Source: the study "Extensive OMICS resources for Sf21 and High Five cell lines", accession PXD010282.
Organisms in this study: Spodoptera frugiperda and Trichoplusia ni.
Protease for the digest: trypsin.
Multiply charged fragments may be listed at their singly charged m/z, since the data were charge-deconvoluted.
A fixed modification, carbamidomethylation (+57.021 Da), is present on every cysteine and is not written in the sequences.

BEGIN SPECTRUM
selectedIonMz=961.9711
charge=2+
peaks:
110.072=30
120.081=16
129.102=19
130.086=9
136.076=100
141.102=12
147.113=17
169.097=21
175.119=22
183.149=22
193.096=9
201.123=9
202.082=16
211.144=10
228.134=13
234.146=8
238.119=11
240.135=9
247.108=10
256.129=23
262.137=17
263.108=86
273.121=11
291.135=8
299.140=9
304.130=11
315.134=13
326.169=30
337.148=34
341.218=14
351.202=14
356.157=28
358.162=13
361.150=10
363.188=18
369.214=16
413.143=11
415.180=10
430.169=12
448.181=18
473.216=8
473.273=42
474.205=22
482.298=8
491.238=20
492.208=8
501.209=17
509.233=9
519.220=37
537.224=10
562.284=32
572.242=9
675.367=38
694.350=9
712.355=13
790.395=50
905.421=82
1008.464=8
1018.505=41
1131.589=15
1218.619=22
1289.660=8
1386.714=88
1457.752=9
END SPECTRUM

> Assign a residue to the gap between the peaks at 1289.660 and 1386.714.
Gap 97.054: proline (P), residue mass 97.053.

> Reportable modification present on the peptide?
Yes. The peptide carries the following: deamidation on N12.

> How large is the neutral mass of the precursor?
Result 1921.928 Da; calc: (m/z − 1.00728) × 2.

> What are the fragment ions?
y1 (147.113), y2 (262.137), y3 (363.188), y5 (562.284), y6 (675.367), y7 (790.395), y10 (1131.589), y11 (1218.619), y12 (1289.660), y13 (1386.714), y14 (1457.752), b3 (202.082), b6 (537.224), y1-H2O (129.102), y1-NH3 (130.086), b5-H2O (448.181), b6-H2O (519.220), a6 (509.233), internal-AP-CO (141.102), internal-AP (169.097), internal-SL (201.123), internal-PAS-H2O (238.119), internal-APA (240.135), internal-PAS (256.129), internal-PASL (369.214), internal-N[Deamidated]DIA (415.180), internal-PASLL (482.298), imm Y (136.076)

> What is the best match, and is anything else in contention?
1) SGGYTAPASLLN[Deamidated]DIAQTDK	almost certain

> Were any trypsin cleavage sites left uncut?
Missed cleavages: none.

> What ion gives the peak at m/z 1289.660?
The ion y12 gives the peak at m/z 1289.660; it corresponds to the last 12 residues (ASLLNDIAQTDK), charge 1+.

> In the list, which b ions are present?
b3 and b6.

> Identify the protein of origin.
Splicing factor 3B subunit 1 (LOC118267312, A0A9R0E5H7, Spodoptera frugiperda), residues 85 to 103 (shared; other genes: 1).